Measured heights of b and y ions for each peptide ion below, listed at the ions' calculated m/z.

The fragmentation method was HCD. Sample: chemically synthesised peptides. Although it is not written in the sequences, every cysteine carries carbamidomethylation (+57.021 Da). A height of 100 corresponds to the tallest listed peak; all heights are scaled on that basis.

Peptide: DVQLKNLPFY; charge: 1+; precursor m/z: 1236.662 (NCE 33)
[
(215.10,19) b2
(329.15,2) y2
(343.16,100) b3
(426.20,12) y3
(456.25,30) b4
(539.29,4) y4
(584.34,6) b5
(698.38,41) b6
(781.42,6) y6
(811.47,33) b7
(894.51,2) y7
(908.52,1) b8
(1022.57,1) y8
(1055.59,1) b9
]

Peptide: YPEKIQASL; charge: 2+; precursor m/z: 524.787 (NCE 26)
[
(132.10,9) y1
(219.13,17) y2
(261.12,8) b2
(290.17,4) y3
(380.21,1) b6²⁺
(390.17,2) b3
(415.72,4) b7²⁺
(418.23,2) y4
(443.26,100) y8²⁺
(459.24,12) b8²⁺
(518.26,2) b4
(531.31,1) y5
(631.34,3) b5
(659.41,6) y6
(759.40,9) b6
(788.45,21) y7
(830.44,14) b7
(885.50,29) y8
(917.47,9) b8
]

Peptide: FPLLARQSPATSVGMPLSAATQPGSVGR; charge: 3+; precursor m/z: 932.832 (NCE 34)
[
(175.12,16) y1
(232.14,8) y2
(245.13,13) b2
(331.21,4) y3
(358.21,9) b3
(418.24,2) y4
(457.27,5) b8²⁺
(471.30,5) b4
(475.26,5) y5
(505.79,2) b9²⁺
(541.31,9) b10²⁺
(572.31,78) y12²⁺
(572.32,78) y6
(591.84,9) b11²⁺
(620.84,8) y13²⁺
(635.35,11) b12²⁺
(698.43,6) b6
(700.37,17) y7
(713.40,15) b14²⁺
(801.42,37) y8
(826.49,4) b7
(872.46,32) y9
(913.53,18) b8
(943.50,30) y10
(1030.53,55) y11
(1081.62,9) b10
(1143.61,12) y12
(1182.66,5) b11
(1240.66,100) y13
(1269.69,8) b12
(1368.76,6) b13
(1371.70,5) y14
(1425.78,15) b14
(1428.73,19) y15
(1527.79,3) y16
(1556.83,20) b15
]

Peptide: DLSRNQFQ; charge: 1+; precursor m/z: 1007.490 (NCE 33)
[
(147.08,40) y1
(229.12,49) b2
(294.14,52) y2
(316.15,22) b3
(422.20,10) y3
(472.25,100) b4
(536.25,16) y4
(586.29,53) b5
(692.35,11) y5
(714.35,25) b6
(861.42,25) b7
(892.46,64) y7
]

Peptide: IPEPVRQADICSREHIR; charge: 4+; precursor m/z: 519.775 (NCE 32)
[
(175.12,8) y1
(211.14,3) b2
(288.20,1) y2
(340.19,1) b3
(357.52,1) y8³⁺
(399.22,1) y6²⁺
(425.26,1) y3
(514.26,2) y12³⁺
(535.78,24) y8²⁺
(547.29,2) y13³⁺
(554.30,1) y4
(579.64,95) y14³⁺
(622.65,28) y15³⁺
(628.81,1) y10²⁺
(655.00,100) y16³⁺
(692.84,2) y11²⁺
(820.47,8) b7
(894.94,1) b15²⁺
]